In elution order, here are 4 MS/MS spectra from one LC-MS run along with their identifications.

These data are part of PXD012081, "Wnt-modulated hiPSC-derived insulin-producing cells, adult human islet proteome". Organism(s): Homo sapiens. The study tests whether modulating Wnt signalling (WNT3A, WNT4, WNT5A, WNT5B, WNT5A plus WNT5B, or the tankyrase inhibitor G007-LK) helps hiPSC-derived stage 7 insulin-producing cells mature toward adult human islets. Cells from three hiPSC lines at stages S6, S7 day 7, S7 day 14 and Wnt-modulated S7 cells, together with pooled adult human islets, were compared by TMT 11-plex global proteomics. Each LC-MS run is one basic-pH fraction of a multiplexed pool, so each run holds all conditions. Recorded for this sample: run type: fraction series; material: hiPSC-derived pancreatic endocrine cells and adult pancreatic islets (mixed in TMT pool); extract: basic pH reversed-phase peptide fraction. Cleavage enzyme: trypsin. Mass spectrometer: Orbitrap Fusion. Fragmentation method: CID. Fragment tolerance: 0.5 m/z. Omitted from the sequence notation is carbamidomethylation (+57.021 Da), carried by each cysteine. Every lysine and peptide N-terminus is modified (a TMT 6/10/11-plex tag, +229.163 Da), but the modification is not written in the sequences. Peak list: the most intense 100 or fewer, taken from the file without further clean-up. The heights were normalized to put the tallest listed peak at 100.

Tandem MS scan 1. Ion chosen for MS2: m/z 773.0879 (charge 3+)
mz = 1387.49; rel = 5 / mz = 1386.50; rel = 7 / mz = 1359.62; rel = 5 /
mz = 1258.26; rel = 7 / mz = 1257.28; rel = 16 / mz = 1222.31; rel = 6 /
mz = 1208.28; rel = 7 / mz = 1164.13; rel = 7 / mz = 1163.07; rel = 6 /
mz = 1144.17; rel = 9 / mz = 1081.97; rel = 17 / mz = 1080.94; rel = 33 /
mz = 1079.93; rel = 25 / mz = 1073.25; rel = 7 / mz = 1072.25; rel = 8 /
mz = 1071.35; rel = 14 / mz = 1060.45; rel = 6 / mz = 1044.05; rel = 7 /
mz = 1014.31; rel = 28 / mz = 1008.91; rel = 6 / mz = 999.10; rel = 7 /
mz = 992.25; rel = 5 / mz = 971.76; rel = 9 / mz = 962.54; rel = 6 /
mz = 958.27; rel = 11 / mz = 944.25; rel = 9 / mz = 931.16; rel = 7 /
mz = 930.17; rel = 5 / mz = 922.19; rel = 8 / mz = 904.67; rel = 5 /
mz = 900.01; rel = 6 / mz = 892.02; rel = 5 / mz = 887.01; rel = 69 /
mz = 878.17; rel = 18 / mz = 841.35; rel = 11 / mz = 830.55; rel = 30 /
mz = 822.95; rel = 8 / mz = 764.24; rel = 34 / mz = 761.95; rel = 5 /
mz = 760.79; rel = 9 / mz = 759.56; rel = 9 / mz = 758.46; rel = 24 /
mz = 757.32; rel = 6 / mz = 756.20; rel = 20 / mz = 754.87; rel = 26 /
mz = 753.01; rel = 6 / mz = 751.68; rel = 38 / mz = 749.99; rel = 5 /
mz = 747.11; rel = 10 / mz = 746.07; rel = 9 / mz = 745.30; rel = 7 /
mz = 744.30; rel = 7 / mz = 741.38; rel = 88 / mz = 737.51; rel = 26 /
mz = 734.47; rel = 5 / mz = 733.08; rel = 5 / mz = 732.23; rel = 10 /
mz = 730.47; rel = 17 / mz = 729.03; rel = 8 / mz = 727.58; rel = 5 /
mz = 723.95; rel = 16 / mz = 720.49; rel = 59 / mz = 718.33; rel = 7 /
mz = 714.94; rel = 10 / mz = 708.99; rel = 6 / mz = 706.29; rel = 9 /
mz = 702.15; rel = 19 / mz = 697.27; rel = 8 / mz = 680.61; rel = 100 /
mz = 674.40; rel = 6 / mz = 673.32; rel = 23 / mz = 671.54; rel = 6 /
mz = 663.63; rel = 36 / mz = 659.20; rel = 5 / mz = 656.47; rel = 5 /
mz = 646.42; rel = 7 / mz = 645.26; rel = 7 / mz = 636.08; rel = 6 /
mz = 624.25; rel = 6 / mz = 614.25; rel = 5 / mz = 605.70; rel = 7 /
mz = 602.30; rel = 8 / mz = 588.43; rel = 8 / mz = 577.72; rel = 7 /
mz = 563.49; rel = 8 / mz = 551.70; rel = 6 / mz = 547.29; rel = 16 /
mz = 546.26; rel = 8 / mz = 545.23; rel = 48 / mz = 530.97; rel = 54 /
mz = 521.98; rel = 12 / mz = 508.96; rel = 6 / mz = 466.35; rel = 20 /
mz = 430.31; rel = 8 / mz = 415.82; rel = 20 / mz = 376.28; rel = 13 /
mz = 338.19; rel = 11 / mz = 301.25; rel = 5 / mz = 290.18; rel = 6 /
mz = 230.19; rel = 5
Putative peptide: AEDGATPSPSN(+0.98)ETPKK
Estimated probability: 99%
Calculated monoisotopic mass: 2316.2418 Da
Assignments: b(1) 301.25 | y(1) 376.28 | y(3)++ 415.82 | b(2) 430.31 | y(4)++ 466.35 | y(5)++ 530.97 | b(3) 545.23 | b(3) isotope 546.26 | y(6)++ 588.43 | b(4) 602.30 | b(5) 673.32 | b(5) isotope 674.40 | y(8)++ 680.61 | y(9)-H2O++ 714.94 | y(9)++ 723.95 | b(13)++ 744.30 | y(11)++ 822.95 | y(3) 830.55 | y(13)-H2O++ 878.17 | y(13)++ 887.01 | b(8) 958.27 | b(15)++ 971.76 | y(15)++ 1008.91 | y(8) 1359.62 | b(12) 1386.50 | b(12) isotope 1387.49

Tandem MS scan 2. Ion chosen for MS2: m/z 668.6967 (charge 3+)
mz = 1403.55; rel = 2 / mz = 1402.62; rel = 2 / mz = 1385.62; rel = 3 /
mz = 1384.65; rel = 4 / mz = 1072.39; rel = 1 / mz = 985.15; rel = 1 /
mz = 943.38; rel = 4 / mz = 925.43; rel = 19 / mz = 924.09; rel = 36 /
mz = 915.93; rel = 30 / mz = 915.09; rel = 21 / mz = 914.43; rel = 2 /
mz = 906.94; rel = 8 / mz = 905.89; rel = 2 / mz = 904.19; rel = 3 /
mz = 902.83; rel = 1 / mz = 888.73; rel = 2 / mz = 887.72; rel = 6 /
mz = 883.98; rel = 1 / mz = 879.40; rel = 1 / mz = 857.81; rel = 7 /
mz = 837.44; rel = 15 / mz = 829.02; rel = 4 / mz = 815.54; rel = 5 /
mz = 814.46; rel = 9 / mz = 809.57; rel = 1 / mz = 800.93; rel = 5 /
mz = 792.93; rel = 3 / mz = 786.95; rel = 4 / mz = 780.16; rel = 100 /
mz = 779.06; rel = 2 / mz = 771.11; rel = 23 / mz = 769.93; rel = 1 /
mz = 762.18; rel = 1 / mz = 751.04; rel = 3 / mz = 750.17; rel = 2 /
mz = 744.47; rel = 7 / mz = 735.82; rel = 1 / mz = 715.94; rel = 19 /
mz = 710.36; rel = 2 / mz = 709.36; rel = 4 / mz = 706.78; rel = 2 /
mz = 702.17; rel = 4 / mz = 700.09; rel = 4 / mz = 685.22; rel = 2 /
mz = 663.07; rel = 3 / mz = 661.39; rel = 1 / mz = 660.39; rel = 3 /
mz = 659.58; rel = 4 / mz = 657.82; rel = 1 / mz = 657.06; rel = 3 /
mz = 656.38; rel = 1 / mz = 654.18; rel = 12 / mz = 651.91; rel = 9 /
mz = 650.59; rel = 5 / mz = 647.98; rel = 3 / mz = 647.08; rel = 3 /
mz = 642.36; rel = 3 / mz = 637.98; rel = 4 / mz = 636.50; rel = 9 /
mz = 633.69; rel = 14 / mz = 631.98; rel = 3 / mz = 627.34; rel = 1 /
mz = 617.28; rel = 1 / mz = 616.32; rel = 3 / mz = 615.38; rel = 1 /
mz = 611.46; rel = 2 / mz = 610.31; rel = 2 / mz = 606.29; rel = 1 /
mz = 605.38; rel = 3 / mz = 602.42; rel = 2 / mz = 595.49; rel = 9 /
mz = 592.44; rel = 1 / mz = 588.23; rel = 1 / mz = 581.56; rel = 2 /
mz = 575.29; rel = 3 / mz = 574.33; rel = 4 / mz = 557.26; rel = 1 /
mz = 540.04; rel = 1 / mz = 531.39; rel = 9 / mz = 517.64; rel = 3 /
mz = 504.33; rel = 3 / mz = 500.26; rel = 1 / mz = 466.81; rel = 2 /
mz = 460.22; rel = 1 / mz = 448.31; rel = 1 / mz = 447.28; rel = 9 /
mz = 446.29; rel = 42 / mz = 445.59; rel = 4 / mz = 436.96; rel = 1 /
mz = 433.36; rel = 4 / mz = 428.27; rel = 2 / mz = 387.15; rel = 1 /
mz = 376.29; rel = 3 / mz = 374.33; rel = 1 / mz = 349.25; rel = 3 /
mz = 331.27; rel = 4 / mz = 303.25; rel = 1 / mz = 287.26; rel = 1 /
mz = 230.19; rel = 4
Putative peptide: TN(+0.98)EKEQLQGLNDR
Estimated probability: 98%
Calculated monoisotopic mass: 2003.0689 Da
Assignments: b(1) 331.27 | b(2) 446.29 | b(2) isotope 447.28 | b(5)++ 531.39 | y(5) 574.33 | b(6)++ 595.49 | b(7)++ 651.91 | b(9)++ 744.47 | y(11)-H2O++ 771.11 | y(11)++ 780.16 | b(10)++ 800.93 | y(12)++ 837.44 | b(12)++ 915.93 | y(8)-H2O 925.43 | y(8) 943.38

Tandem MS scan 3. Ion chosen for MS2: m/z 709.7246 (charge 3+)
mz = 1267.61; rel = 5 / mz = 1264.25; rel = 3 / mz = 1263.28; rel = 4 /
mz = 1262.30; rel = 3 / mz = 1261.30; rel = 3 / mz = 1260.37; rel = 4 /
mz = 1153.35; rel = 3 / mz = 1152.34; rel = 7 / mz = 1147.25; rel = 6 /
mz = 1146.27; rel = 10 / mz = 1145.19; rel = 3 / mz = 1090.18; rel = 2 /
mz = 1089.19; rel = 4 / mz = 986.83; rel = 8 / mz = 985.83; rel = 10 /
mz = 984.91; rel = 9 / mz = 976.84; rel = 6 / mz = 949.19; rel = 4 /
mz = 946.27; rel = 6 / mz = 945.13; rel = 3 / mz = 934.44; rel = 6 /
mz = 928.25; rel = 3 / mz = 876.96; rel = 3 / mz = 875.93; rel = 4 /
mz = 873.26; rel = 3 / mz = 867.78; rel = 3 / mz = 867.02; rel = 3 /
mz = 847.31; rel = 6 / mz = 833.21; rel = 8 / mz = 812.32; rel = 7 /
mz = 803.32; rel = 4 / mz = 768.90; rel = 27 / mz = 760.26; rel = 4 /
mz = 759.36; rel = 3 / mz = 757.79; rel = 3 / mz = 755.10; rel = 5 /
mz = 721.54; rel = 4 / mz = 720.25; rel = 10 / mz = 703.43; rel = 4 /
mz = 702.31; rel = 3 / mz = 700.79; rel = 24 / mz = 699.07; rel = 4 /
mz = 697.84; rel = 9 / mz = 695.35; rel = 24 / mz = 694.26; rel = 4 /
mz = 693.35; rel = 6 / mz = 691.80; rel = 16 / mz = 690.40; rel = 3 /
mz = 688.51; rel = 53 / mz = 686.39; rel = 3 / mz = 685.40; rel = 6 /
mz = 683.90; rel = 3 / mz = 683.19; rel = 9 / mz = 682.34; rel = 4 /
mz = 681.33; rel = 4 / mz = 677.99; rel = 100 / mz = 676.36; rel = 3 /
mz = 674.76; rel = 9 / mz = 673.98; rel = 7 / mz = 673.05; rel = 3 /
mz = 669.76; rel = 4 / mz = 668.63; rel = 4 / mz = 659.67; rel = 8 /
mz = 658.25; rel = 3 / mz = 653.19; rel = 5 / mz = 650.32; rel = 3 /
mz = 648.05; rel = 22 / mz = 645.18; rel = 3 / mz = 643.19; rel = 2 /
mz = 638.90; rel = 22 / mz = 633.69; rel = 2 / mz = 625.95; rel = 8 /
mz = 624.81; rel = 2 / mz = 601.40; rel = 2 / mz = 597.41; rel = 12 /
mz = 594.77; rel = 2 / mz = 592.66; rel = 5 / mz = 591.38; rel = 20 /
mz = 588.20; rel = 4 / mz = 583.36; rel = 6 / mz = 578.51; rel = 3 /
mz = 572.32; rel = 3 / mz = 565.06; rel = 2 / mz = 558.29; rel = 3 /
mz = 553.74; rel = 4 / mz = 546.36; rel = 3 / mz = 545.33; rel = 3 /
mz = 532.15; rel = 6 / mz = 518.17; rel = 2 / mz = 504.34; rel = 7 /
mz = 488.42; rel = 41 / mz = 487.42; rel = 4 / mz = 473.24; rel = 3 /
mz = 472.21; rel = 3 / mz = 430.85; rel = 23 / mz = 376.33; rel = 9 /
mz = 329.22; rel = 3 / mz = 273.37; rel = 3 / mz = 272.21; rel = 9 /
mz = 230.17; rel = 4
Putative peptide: KGTDDSMTLQ(+0.98)SQK
Estimated probability: 99%
Calculated monoisotopic mass: 2126.1498 Da
Assignments: y(1) 376.33 | b(4)++ 430.85 | b(5)++ 488.42 | y(2) 504.34 | y(3) 591.38 | b(7)++ 597.41 | b(8)-H2O++ 638.90 | b(8)++ 648.05 | y(10)-H2O++ or y(10)-NH3++ 683.19 | y(10)++ 691.80 | b(9)-H2O++ 695.35 | y(4) 720.25 | b(10)++ 768.90 | y(5) 833.21 | y(6) 934.44 | y(9) 1267.61

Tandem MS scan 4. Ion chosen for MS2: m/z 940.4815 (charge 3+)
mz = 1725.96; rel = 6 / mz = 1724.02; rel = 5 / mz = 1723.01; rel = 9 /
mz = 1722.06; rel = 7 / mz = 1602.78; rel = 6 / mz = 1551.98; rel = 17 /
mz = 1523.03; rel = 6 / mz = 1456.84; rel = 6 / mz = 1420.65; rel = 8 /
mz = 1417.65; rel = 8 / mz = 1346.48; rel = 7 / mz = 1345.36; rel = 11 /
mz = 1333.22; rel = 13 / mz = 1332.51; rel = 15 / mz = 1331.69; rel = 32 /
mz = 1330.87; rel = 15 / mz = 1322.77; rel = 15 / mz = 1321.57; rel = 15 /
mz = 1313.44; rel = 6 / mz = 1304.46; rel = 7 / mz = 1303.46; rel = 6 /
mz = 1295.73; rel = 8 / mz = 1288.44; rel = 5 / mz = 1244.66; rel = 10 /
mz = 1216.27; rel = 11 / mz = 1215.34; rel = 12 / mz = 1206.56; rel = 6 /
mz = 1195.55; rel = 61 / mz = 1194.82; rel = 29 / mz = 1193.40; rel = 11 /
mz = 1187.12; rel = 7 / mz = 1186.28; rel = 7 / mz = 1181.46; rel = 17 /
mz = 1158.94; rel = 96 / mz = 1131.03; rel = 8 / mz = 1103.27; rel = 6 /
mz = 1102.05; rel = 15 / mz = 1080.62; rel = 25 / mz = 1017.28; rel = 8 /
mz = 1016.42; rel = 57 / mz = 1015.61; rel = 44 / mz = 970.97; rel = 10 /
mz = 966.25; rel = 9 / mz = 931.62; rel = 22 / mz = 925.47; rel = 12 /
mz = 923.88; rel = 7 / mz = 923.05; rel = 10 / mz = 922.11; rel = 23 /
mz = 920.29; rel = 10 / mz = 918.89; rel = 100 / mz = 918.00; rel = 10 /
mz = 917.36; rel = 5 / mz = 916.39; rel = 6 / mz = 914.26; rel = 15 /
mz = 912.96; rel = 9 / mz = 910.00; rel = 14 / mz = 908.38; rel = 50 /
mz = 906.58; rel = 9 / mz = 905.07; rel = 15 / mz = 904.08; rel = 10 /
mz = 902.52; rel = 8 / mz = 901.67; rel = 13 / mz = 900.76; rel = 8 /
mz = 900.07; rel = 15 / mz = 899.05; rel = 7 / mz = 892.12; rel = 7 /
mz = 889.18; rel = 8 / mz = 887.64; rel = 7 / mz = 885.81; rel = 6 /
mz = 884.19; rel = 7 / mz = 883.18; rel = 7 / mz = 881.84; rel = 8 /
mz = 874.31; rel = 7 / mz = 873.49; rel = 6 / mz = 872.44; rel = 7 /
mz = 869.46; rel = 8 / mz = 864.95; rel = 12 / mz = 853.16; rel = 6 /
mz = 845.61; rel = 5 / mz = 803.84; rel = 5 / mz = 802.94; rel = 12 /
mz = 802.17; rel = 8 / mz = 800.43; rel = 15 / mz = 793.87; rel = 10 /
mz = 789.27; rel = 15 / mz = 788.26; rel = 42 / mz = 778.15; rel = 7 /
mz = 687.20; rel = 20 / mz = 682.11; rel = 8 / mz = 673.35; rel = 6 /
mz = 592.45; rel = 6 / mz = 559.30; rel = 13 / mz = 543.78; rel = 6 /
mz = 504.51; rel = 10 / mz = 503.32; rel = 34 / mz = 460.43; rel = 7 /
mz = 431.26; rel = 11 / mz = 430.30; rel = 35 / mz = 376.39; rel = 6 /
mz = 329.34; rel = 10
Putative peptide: TGDLGDINAEQLPGREHLNEPGTR via the M+1 peak
Estimated probability: 95%
Calculated monoisotopic mass: 2817.4208 Da
Assignments: y(4) 430.30 | y(4) isotope 431.26 | b(3) 503.32 | b(3) isotope 504.51 | y(5) 559.30 | y(12)++ 682.11 | b(6) 788.26 | b(6) isotope 789.27 | b(7) 901.67 | y(8)-NH3 906.58 | b(8) 1015.61 | y(18)++ 1016.42 | y(20)++ 1102.05 | b(19)++ 1131.03 | y(21)++ 1158.94 | b(20)-H2O++ 1186.28 | b(20)++ 1195.55 | y(23)++ 1244.66 | b(12) 1456.84